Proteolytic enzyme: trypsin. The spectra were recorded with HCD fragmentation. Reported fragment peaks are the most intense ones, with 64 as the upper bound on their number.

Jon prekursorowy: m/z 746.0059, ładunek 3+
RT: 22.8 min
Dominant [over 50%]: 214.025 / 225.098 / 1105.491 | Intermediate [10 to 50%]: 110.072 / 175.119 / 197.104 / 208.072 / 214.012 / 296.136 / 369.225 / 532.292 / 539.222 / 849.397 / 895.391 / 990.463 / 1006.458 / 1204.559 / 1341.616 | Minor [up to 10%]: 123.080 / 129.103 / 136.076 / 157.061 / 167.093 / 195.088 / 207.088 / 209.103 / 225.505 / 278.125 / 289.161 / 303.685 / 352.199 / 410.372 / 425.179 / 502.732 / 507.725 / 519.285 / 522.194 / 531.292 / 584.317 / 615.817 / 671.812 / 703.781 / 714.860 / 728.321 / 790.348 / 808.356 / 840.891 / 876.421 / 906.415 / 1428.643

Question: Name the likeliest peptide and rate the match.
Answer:
- SHAENPTASHVDNEYSQPPR [99%]

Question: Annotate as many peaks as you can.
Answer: b2 (225.098); y9 (1105.491); y3 (369.225); imm(H) (110.072); b3 (296.136); y18++ (1006.458); y10 (1204.559); y15++ (849.397); y8 (990.463); b5 (539.222); y1 (175.119); y11 (1341.616); b9 (895.391); a2 (197.104); b4 (425.179); y16++ (906.415); y5 (584.317); y12 (1428.643); y7 (876.421); y15-NH3++ (840.891); b8-H2O (790.348); b2-H2O (207.088); b8 (808.356); b3-H2O (278.125); b10-H2O++ (507.725); y3-NH3 (352.199); b5-NH3 (522.194); imm(Y) (136.076); internal HA (209.103)

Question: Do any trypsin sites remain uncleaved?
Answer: Count: 0.

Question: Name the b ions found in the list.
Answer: b2, b3, b4, b5, b8 and b9.

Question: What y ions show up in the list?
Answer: y1, y3, y5, y7, y8, y9, y10, y11, y12, y15, y16 and y18.

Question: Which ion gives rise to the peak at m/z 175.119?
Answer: The peak at m/z 175.119 belongs to y1, i.e. the last residue (R), charge 1+.